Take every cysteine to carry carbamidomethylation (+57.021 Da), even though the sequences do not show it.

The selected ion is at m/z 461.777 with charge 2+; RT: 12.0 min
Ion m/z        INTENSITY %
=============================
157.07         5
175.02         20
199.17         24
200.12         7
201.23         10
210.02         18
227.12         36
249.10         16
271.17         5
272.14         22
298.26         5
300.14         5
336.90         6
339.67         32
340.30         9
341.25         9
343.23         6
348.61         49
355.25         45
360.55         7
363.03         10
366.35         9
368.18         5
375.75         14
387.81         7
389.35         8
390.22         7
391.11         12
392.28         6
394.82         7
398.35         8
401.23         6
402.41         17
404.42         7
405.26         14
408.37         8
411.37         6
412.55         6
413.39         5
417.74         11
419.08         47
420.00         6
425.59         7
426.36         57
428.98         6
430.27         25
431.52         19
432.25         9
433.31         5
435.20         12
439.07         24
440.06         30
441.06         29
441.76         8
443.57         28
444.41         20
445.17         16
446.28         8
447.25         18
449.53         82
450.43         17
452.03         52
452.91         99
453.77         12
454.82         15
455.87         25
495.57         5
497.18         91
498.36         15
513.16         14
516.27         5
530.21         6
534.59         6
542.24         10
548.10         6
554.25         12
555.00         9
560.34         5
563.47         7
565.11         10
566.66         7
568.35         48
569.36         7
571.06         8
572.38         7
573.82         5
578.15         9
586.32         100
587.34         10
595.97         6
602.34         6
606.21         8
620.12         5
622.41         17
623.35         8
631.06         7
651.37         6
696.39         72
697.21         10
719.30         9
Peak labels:
y1	175.02
y2	272.14
y3	343.23
y5	497.18
y5(2+)	249.10
y6	568.35
y7	696.39
y7(2+)	348.61
y8(2+)	405.26
b2	227.12
b3	355.25
b4	426.36
b7	651.37
y1-H2O	157.07
a2	199.17
prec-H2O(2+)	452.91
y5 13C	498.36
y6 13C	569.36
y7 13C	697.21
Possible peptides: {"IIQAPGAPR": "secure, 99%"}
PTMs: none | Bonds covered: 7 of 8 | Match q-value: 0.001 | Order not fixed by the main ion series: P5-G6

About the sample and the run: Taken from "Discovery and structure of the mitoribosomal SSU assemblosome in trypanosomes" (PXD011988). Organism of origin: Trypanosoma brucei brucei TREU927. Recorded for this sample: strain: TREU927; material: affinity-purified mitoribosomal small subunit assembly intermediate. Peptides were generated by digestion with trypsin. The data come from LTQ Orbitrap Elite. MS2 resolution: low (0.5 m/z tolerance).